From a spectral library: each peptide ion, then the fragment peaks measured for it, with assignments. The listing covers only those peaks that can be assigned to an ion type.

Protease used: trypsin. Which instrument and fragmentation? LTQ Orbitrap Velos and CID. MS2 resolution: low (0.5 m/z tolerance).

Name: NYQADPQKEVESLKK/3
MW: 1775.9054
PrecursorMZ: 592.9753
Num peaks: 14
250.1 11 a2
278.1 5 b2
406.2 6 b3
475.3 4 y4
477.3 2 b4
538.0 4 b9^2
555.3 23 y14^3
584.5 11 y10-H2O^2
604.5 5 y5
651.1 11 y11^2
686.6 50 y12^2
703.5 4 y6
750.7 100 y13^2
960.7 3 y8
Reliability: 99%